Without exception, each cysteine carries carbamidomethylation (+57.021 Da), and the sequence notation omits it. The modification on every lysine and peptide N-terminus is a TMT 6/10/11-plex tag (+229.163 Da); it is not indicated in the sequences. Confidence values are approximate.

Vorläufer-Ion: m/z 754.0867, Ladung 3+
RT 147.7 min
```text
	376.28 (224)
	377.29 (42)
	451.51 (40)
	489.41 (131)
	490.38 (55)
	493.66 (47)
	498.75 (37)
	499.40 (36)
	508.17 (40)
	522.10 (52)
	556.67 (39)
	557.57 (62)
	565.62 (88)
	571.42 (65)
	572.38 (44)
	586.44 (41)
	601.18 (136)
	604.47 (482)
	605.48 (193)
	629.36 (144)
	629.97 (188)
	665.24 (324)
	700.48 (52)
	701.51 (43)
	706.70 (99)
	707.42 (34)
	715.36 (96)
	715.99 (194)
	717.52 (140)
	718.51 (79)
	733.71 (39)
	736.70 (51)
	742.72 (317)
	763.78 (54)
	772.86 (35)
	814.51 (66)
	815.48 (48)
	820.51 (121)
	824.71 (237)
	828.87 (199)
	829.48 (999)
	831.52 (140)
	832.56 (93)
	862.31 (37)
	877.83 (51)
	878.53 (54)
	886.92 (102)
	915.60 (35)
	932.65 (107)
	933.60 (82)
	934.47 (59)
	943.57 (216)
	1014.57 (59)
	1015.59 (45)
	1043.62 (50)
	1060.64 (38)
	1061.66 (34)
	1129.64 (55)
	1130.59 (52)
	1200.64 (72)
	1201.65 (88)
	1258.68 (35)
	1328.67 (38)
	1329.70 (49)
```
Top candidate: ELVENSLDAGATNIDLK [0.99]
Formula: C92[13C]8H168N22[15N]2O34
Error: +0.8 ppm
Share of listed intensity explained: 46%
Cleavages seen: 11 of 16
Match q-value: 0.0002
Precursor neutral mass: 2259.238 Da
Order taken from the database: E1-V3, E4-L7
Fragment matches: y1 = 376.28 | y2 = 489.41 | y3 = 604.47 | y4 = 717.52 | y5 = 831.52 | y6 = 932.65 | y8 = 1060.64 | b3 = 571.42 | b7 = 1014.57 | b8 = 1129.64 | b8 2+ = 565.62 | b9 = 1200.64 | b9 2+ = 601.18 | b10 2+ = 629.36 | b11 = 1328.67 | b11 2+ = 665.24 | b14 2+ = 828.87 | y3-H2O = 586.44 | y6-NH3 = 915.60 | y8-NH3 = 1043.62 | b12-H2O 2+ = 706.70 | y1 13C = 377.29 | y2 13C = 490.38 | y3 13C = 605.48 | y4 13C = 718.51 | y5 13C = 832.56 | y6 13C = 933.60 | b7 13C = 1015.59

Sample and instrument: Biological source: Homo sapiens. The sample: run type: fraction series; strain: Jurkat; material: cells; health: T-cell acute lymphoblastic leukemia cell line; time: 4 hours; tmt channels: vehicle (DMSO) x3, ALV1 1 µM, ALV2 1 µM; fraction: 7. The sample was digested using trypsin. The spectra come from Orbitrap Fusion Lumos, and fragmentation was by CID. Fragment tolerance: 0.5 m/z.